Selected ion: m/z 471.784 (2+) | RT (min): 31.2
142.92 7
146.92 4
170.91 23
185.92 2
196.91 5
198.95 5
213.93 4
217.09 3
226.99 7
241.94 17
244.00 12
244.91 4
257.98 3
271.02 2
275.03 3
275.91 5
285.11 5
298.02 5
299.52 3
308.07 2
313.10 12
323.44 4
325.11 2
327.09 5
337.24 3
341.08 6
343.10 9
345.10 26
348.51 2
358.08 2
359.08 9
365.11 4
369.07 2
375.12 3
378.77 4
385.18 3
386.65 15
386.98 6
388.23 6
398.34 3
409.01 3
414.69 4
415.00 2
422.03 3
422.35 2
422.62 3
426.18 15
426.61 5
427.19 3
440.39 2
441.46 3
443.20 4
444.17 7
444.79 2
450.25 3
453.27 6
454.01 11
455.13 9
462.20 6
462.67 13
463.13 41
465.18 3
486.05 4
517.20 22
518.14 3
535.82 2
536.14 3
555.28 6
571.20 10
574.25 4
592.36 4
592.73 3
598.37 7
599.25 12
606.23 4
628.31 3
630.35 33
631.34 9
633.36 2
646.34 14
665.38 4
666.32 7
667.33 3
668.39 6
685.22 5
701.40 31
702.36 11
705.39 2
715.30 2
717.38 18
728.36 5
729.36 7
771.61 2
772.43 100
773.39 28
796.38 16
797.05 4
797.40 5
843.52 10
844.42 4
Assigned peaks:
- y2 +QK, 275.03
- y3 +I, 388.23
- y4 +E, 517.20
- y5 +L, 630.35
- y6 +A, 701.40
- y7 +A, 772.43
- y7(2+), 386.65
- y8 +A, 843.52
- b2 +VA, 170.91
- b3 +A, 241.94
- b4 +A, 313.10
- b5 +L, 426.18
- b6 +E, 555.28
- b7 +I, 668.39
- b8 +Q, 796.38
- prec-H2O(2+), 463.13
- y4 M+1, 518.14
- y5 M+1, 631.34
- y6 M+1, 702.36
- y7 M+1, 773.39
- y8 M+1, 844.42
Proposed sequence: VAAALEIQK - 99%
Calculated mass: 941.5546 Da
Matched intensity: 50%
Bonds covered: 8 of 8
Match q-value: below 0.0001

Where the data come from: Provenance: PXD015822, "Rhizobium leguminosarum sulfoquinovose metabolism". Species: Rhizobium cf. leguminosarum. Sample details: material: whole cell lysate; treatment: sulfoquinovose. enzyme=trypsin. Measured on LTQ Orbitrap Elite (CID). MS2 resolution: low (0.5 m/z tolerance).